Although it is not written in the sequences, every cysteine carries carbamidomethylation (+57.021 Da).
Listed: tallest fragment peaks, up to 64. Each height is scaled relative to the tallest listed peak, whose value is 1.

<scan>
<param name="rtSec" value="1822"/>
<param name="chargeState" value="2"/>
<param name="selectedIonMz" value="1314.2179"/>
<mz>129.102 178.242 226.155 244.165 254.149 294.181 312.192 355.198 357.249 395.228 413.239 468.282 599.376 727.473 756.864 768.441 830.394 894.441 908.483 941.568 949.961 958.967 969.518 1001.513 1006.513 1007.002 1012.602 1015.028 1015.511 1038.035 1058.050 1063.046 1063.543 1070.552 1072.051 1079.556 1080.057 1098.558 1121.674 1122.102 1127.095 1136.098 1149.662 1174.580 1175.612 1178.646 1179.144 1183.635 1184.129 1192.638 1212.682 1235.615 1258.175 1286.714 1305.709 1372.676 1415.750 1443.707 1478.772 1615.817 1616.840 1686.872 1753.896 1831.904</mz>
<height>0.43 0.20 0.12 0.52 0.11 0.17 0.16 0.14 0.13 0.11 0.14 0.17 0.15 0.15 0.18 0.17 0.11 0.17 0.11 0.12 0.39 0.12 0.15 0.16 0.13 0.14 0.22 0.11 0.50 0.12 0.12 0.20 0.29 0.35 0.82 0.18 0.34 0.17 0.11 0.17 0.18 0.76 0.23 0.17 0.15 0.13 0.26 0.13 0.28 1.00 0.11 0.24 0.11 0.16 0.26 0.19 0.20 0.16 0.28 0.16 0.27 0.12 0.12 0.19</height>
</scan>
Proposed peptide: IKPTITSSLAHHESNHFKELLPK
Confidence: 0.99
Chemical formula: C119H191N33O34 | Monoisotopic mass: 2626.4231 Da | Explained intensity: 56% | Cleavages seen: 13 of 22 | Stretches of unproven order: I1-I5, T6-L9, S14-N15, P22-K23
Peak annotations:
| m/z | ion |
|---|---|
| 1192.638 | b21^2 |
| 1136.098 | b20^2 |
| 244.165 | y2 |
| 129.102 | y1-18 |
| 1070.552 | b19-18^2 |
| 1080.057 | b19^2 isotope |
| 1478.772 | y12 |
| 1184.129 | b21-17^2 |
| 1616.840 | b15 |
| 1305.709 | precursor-17^2 |
| 1149.662 | b11 |
| 1012.602 | b10 |
| 1415.750 | b13 |
| 1079.556 | b19^2 |
| 1127.095 | b20-18^2 |
| 294.181 | PTI-18 internal |
| 312.192 | PTI internal |
| 1286.714 | b12 |
| 1615.817 | y13 |
| 599.376 | y5 |
| 727.473 | y6 |
| 413.239 | PTIT internal |
| 357.249 | y3 |
| 1183.635 | b21-18^2 |
| 1006.513 | b18-17^2 |
| 1038.035 | y18^2 |
| 941.568 | b9 |
| 1753.896 | b16 |
| 226.155 | y2-18 |
| 1686.872 | y14 |
| 1212.682 | y10 |
| 1121.674 | a11 |
| 1015.028 | b18^2 |

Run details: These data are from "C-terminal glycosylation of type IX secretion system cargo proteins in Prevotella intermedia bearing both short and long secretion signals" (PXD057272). The material is from Prevotella intermedia ATCC 25611 = DSM 20706. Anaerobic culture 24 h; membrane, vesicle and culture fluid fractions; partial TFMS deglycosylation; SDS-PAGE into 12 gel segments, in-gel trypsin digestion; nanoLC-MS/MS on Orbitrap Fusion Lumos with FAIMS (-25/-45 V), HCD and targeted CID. Conditions of this sample: strain: ATCC 25611; medium: brain-heart infusion and tryptic soy broth with hemin, vitamin K and cysteine; time: 24 h growth. Proteolytic enzyme: trypsin. Instrument used: Orbitrap Fusion Lumos.